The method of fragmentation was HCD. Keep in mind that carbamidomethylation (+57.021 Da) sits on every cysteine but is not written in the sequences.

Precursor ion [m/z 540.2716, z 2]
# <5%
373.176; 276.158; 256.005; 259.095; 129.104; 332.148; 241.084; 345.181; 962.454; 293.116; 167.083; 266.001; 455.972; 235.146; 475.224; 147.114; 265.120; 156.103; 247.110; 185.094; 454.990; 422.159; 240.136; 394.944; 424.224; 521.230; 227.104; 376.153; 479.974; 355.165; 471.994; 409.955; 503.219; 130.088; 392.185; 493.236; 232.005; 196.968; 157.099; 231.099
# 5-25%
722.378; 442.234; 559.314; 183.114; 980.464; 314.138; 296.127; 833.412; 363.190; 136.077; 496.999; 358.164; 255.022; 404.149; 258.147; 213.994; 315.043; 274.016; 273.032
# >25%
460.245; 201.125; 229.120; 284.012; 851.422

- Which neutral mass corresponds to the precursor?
  With 1.00728 as the proton mass, (m/z − 1.00728) × 2 = 1078.529 Da.

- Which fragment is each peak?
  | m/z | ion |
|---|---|
| 460.245 | y4 |
| 201.125 | a2 |
| 229.120 | b2 |
| 851.422 | y7 |
| 722.378 | y6 |
| 442.234 | y4-H2O |
| 559.314 | y5 |
| 980.464 | y8 |
| 314.138 | int. PSE |
| 296.127 | int. PSE-H2O |
| 833.412 | y7-H2O |
| 363.190 | y3 |
| 136.077 | imm Y |
| 358.164 | b3 |
| 404.149 | int. EQ[Deamidated]Y-H2O |
| 258.147 | y2-H2O |
| 276.158 | y2 |
| 259.095 | int. EQ[Deamidated] |
| 129.104 | y1-H2O |
| 241.084 | int. EQ[Deamidated]-H2O |
| 345.181 | y3-H2O |
| 962.454 | y8-H2O |
| 293.116 | int. Q[Deamidated]Y |
| 167.083 | int. PS-H2O |
| 147.114 | y1 |
| 265.120 | int. Q[Deamidated]Y-CO |
| 185.094 | int. PS |
| 422.159 | int. EQ[Deamidated]Y |
| 521.230 | b4 |
| 503.219 | b4-H2O |
| 130.088 | y1-NH3 |
| 392.185 | int. Q[Deamidated]YV |
| 493.236 | a4 |
| 157.099 | int. PS-CO |
| 231.099 | int. EQ[Deamidated]-CO |

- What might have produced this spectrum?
  VEQ[Deamidated]YVPSEK
Reliability: high, 99%

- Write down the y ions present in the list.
  y1, y2, y3, y4, y5, y6, y7 and y8.